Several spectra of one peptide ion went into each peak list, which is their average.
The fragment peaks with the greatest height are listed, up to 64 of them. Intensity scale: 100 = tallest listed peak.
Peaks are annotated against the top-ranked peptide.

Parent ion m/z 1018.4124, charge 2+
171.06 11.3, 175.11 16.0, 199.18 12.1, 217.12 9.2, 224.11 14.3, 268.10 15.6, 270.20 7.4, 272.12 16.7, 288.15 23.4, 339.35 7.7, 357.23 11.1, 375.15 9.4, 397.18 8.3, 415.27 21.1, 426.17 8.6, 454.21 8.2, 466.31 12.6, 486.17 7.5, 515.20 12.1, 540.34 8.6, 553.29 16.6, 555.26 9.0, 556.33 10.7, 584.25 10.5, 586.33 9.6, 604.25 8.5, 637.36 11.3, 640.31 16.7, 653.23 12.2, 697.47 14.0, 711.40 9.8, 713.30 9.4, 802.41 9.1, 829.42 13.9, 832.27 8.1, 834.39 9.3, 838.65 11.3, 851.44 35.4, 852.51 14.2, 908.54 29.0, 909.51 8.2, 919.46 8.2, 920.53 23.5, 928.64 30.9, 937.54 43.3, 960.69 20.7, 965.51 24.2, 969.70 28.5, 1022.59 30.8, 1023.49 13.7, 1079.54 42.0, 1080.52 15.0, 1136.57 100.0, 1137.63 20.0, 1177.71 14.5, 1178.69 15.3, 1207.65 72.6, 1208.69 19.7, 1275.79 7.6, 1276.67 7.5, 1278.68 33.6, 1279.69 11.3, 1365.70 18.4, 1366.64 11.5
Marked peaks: 175.11 is y(1) | 199.18 is b(2) | 268.10 is b(3)-H3PO4 | 415.27 is b(4)-H3PO4 | 466.31 is y(4) | 486.17 is b(5)-H3PO4 | 540.34 is y(13) 2+ | 553.29 is y(5) | 556.33 is a(5) | 584.25 is b(5) | 604.25 is y(15) 2+ | 640.31 is y(6) | 653.23 is b(6)-H2O | 697.47 is y(7) | 802.41 is b(9)-H3PO4 | 829.42 is b(8) | 834.39 is y(9)-NH3 | 851.44 is y(9) | 852.51 is y(9) 13C | 908.54 is y(10) | 909.51 is y(10) 13C | 965.51 is y(11) | 969.70 is precursor-H3PO4 2+ | 1022.59 is y(12) | 1023.49 is y(12) 13C | 1079.54 is y(13) | 1080.52 is y(13) 13C | 1136.57 is y(14) | 1137.63 is y(14) 13C | 1207.65 is y(15) | 1208.69 is y(15) 13C | 1278.68 is y(16) | 1279.69 is y(16) 13C | 1365.70 is y(17) | 1366.64 is y(17) 13C
Best hit: TPS[Phospho]M[Oxidation]ASSAAGGGGGPGGSSGSFR (90%)
Modifications: phosphorylation on S3 and oxidation on M4
Chemical formula: C77H123N26O35PS
Monoisotopic mass: 2034.8102 Da
Share of listed intensity explained: 66%

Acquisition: The sample originates from Zea mays. Method used for fragmentation: HCD. Fragment tolerance: 0.5 m/z.